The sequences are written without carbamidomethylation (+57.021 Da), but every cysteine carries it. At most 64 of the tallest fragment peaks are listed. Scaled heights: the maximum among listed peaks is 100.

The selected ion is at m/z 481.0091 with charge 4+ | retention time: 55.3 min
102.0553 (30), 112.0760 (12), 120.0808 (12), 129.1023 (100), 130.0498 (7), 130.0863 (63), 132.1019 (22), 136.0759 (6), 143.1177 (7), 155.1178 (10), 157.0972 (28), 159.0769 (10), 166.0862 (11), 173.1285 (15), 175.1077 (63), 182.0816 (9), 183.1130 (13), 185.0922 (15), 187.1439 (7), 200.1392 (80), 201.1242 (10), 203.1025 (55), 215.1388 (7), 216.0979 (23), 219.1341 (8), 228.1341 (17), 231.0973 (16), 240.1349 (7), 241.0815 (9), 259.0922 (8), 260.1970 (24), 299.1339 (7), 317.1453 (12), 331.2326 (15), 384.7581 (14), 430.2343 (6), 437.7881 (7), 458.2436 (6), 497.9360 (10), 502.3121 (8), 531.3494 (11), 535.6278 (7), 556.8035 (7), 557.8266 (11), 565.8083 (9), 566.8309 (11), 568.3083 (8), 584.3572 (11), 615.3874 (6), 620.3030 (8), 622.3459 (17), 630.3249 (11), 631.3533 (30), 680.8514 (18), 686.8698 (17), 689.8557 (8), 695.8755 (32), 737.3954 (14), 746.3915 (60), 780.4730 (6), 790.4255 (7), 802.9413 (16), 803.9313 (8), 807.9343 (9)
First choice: TTNLTEEEEKSKSLAKL
P(correct): 99%
Next best: nothing close
Formula: C81H141N21O32; Theoretical neutral mass: 1920.0052 Da; Mass error: +1.1 ppm; Explained intensity: 62%; Bonds covered: 12 of 16; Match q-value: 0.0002; Protein: Myosin-9 (MYH9, P35579); Position in protein: 1005-1021; Taxon: Homo sapiens; Neutral mass: 1920.007 Da; Stretches of unproven order: K10-K12, S13-L14
Fragment annotation: y1+ (132.10); y2+ (260.20); y3+ (331.23); y5+ (531.35); y8++ (437.79); y9++ (502.31); y10++ (566.83); y11++ (631.35); y12++ (695.88); y13++ (746.39); y13+++ (497.94); y14++ (802.94); y14+++ (535.63); b2+ (203.10); b3+ (317.15); b4+ (430.23); y10-H2O++ (557.83); y11-H2O++ (622.35); y12-H2O++ (686.87); y13-H2O++ (737.40); b2-H2O+ (185.09); b3-H2O+ (299.13); a2+ (175.11); SL-CO internal (173.13); SL-H2O internal (183.11); LT-CO internal (187.14); AK internal (200.14); SL internal (201.12); LT internal (215.14); TN internal (216.10); NL internal (228.13); TE internal (231.10); EE-H2O internal (241.08); EE internal (259.09); E immonium (102.06)

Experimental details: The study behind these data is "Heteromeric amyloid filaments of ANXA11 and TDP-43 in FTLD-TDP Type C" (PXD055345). The sample was obtained from Homo sapiens. Experimental condition: material: prefrontal cortex, sarkosyl-insoluble filament extract; clinical group: FTLD-TDP type C; extract: sarkosyl-insoluble, chymotrypsin digest; fraction: 1. The proteins underwent chymotrypsin digestion. Measured on Q Exactive Plus (HCD).